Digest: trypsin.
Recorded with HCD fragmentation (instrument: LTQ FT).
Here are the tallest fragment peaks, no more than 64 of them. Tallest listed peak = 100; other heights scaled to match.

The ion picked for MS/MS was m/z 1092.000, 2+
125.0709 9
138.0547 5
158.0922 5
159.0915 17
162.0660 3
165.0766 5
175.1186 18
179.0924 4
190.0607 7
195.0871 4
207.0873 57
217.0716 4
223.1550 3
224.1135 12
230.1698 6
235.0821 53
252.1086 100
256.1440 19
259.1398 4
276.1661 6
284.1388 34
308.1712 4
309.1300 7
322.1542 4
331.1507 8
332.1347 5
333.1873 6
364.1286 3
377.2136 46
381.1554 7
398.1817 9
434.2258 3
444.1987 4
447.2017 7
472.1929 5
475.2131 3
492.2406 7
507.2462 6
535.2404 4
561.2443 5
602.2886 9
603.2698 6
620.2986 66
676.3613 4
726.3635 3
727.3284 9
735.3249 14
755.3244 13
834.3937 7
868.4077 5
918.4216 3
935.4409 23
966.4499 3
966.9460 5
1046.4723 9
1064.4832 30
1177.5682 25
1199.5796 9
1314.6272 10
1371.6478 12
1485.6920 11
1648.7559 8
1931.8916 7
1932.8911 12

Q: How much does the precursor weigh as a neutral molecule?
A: The expression (m/z − 1.00728) × 2 evaluates to 2181.985 Da.

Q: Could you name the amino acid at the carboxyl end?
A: Arginine, symbol R.

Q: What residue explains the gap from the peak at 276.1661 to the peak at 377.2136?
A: The match is threonine (T): gap 101.0475, residue mass 101.0477.

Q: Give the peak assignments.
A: 175.12 y1 +R | 276.17 y2 +T | 377.21 y3 +T | 492.24 y4 +D | 620.30 y5 +Q | 735.32 y6 +D | 834.39 y7 +V | 935.44 y8 +T | 1064.48 y9 +E | 1177.57 y10 +I | 1314.63 y11 +H | 1371.65 y12 +G | 1485.69 y13 +N | 1648.76 y14 +Y | 1931.89 y16 +PW | 966.45 y16 2+ | 252.11 b2 +HN | 535.24 b4 +PW | 158.09 y1-NH3 | 259.14 y2-NH3 | 475.21 y4-NH3 | 602.29 y5-H2O | 603.27 y5-NH3 | 918.42 y8-NH3 | 1046.47 y9-H2O | 235.08 b2-NH3 | 331.15 b3-H2O | 332.13 b3-NH3 | 224.11 a2 | 507.25 a4 | 195.09 int. GH | 256.14 int. PW-CO | 284.14 int. PW | 308.17 int. GHI | 309.13 int. NGH | 398.18 int. NPW | 447.20 int. PWY | 472.19 int. YNGH | 561.24 int. NPWY | 755.32 int. PWYNGH | 159.09 W immonium | 966.95 y16 2+ M+1 | 1932.89 y16 M+1

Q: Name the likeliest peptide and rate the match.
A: HNPWYNGHIETVDQDTTR (99%)

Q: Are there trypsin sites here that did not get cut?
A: No missed cleavages.

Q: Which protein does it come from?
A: Hemocyanin type 1 (A0A7R6RYX0), residues 973 to 990.

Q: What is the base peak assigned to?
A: m/z 252.1086 is labelled b2, which refers to the first 2 residues (HN), charge 1+.

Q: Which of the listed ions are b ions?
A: b2 and b4.